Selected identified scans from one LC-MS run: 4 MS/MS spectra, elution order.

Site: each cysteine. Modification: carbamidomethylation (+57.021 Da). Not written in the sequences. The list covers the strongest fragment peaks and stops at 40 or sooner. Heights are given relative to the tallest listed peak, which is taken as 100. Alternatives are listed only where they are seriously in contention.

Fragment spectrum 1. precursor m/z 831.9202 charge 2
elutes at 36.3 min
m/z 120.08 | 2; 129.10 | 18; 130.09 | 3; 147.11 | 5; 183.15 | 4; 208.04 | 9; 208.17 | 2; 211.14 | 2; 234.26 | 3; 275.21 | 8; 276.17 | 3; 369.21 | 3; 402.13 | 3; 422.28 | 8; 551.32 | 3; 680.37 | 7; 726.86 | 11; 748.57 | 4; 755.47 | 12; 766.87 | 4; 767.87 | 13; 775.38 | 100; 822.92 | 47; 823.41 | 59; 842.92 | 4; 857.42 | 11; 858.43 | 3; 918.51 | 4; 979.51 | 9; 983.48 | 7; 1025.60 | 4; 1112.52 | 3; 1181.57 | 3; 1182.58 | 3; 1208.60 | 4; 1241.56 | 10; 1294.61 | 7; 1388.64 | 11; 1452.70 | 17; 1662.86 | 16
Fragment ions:
m/z 147.11: y1
m/z 275.21: y2
m/z 422.28: y3
m/z 551.32: y4
m/z 680.37: y5
m/z 979.51: y8
m/z 1294.61: y11
m/z 1452.70: y13
m/z 726.86: y13 2+
m/z 775.38: y14 2+
m/z 211.14: b2
m/z 369.21: b4
m/z 983.48: b10
m/z 1112.52: b11
m/z 1241.56: b12
m/z 1388.64: b13
m/z 129.10: y1-H2O
m/z 130.09: y1-NH3
m/z 766.87: y14-NH3 2+
m/z 183.15: a2
m/z 822.92: p-H2O 2+
m/z 823.41: p-NH3 2+
m/z 276.17: FK internal
m/z 120.08: immonium F
First choice: IPGTSNNGLEEEFKK
Confidence in the match: 0.99
Chemical formula: C72H115N19O26
Cleavages seen: 9 of 14

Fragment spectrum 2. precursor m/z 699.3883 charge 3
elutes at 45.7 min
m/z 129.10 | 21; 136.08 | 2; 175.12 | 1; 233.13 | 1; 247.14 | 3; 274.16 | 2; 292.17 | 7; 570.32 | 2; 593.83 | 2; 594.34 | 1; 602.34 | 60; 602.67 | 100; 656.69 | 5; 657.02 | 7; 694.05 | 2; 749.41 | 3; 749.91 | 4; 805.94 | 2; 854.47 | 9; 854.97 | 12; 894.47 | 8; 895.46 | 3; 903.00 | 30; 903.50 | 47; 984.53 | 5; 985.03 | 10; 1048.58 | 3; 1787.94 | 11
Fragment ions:
m/z 175.12: y1
m/z 593.83: y9 2+
m/z 749.41: y12 2+
m/z 805.94: y13 2+
m/z 854.47: y14 2+
m/z 903.00: y15 2+
m/z 602.34: y15 3+
m/z 984.53: y16 2+
m/z 656.69: y16 3+
m/z 292.17: b2
m/z 894.47: y15-NH3 2+
m/z 274.16: b2-H2O
m/z 1048.58: p 2+
m/z 136.08: immonium Y
m/z 602.67: y15 3+ M+1
m/z 657.02: y16 3+ M+1
m/z 749.91: y12 2+ M+1
m/z 854.97: y14 2+ M+1
m/z 903.50: y15 2+ M+1
m/z 985.03: y16 2+ M+1
First choice: KYPPLPVDKLEEEINRR
Confidence in the match: 0.90
Chemical formula: C94H154N26O28
Cleavages seen: 7 of 16

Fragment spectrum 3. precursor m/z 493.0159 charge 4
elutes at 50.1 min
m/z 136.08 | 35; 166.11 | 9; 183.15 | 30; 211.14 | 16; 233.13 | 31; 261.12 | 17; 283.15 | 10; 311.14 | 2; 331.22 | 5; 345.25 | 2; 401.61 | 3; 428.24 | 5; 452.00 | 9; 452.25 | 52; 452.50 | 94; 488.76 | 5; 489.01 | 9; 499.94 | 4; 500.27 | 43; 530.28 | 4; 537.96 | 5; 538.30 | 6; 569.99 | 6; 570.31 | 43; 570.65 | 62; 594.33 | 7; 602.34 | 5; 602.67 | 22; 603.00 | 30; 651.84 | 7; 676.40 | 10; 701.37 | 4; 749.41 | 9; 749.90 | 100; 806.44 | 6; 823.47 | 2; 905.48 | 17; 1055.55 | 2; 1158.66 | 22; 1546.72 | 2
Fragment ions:
m/z 331.22: y2
m/z 166.11: y2 2+
m/z 530.28: y8 2+
m/z 594.33: y9 2+
m/z 651.84: y10 2+
m/z 701.37: y11 2+
m/z 749.90: y12 2+
m/z 500.27: y12 3+
m/z 806.44: y13 2+
m/z 537.96: y13 3+
m/z 570.31: y14 3+
m/z 602.67: y15 3+
m/z 452.25: y15 4+
m/z 261.12: b2
m/z 428.24: y3-H2O
m/z 233.13: a2
m/z 488.76: p-NH3 4+
m/z 183.15: PL-CO internal
m/z 211.14: PL internal
m/z 136.08: immonium Y
m/z 452.50: y15 4+ M+1
m/z 489.01: p-NH3 4+ M+1
m/z 538.30: y13 3+ M+1
m/z 570.65: y14 3+ M+1
m/z 603.00: y15 3+ M+1
First choice: YPPLPVDKLEEEIN[Deamidated]RR
Confidence in the match: 0.99
Chemical formula: C88H141N23O28
Cleavages seen: 9 of 15

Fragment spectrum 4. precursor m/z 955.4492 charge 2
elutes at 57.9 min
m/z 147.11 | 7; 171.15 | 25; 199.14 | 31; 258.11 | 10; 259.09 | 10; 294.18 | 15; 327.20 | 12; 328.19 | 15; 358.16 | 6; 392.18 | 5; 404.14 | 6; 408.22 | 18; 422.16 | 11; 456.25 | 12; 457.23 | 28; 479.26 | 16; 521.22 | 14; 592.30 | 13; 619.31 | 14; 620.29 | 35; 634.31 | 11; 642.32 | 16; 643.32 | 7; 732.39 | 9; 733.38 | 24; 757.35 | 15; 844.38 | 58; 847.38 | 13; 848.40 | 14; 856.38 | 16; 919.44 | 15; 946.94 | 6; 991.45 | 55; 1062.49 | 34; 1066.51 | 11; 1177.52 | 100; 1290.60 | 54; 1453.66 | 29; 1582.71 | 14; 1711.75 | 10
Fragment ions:
m/z 147.11: y1
m/z 294.18: y2
m/z 408.22: y3
m/z 479.26: y4
m/z 642.32: y5
m/z 757.35: y6
m/z 844.38: y7
m/z 991.45: y8
m/z 1062.49: y9
m/z 1177.52: y10
m/z 1290.60: y11
m/z 1453.66: y12
m/z 1582.71: y13
m/z 1711.75: y14
m/z 856.38: y14 2+
m/z 199.14: b2
m/z 328.19: b3
m/z 457.23: b4
m/z 620.29: b5
m/z 733.38: b6
m/z 848.40: b7
m/z 919.44: b8
m/z 1066.51: b9
m/z 171.15: a2
m/z 592.30: a5
m/z 946.94: p-NH3 2+
m/z 259.09: Q[Deamidated]E internal
m/z 358.16: VQ[Deamidated]E internal
m/z 392.18: YID internal
m/z 404.14: Q[Deamidated]EY-H2O internal
m/z 422.16: Q[Deamidated]EY internal
m/z 521.22: VQ[Deamidated]EY internal
First choice: VVQ[Deamidated]EYIDAFSDYANFK
Confidence in the match: 0.99
Chemical formula: C89H124N18O29
Cleavages seen: 14 of 15

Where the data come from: Source species: Homo sapiens. Digestion of the proteins employed trypsin. How were the ions fragmented? By HCD.